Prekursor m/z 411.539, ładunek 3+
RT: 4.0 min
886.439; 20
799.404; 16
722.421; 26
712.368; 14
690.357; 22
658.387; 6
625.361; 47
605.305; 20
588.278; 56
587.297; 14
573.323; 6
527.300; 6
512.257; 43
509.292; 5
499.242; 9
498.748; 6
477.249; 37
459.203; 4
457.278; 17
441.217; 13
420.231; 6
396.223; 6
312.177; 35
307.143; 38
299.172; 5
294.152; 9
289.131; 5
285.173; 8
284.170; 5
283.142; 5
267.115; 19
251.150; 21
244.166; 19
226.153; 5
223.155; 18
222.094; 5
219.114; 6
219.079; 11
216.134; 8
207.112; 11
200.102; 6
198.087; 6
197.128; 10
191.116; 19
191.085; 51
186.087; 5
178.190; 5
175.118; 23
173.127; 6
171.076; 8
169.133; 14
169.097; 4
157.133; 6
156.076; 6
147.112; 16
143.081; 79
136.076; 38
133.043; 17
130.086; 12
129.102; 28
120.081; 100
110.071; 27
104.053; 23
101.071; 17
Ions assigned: y(1) +R 175.118 | y(2) +H 312.177 | y(3) +E 441.217 | y(4) +A 512.257 | y(6) +SL 712.368 | y(7) +S 799.404 | y(8) +S 886.439 | b(2) +FA 219.114 | y(9)-H2O++ 498.748 | y(9)-NH3++ 499.242 | a(2) 191.116 | imm. Q 101.071 | imm. H 110.071 | imm. F 120.081
Assignment: FAQSSSLAEHR 99%
Chemical formula: C52H81N17O18 | Calculated monoisotopic mass: 1231.5945 Da | Bonds covered: 8 of 10 | Neutral mass: 1231.595 Da

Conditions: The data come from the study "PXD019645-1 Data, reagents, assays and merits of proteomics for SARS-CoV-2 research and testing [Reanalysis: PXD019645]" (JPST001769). Protease for the digest: trypsin. Instrument: Orbitrap Fusion Lumos.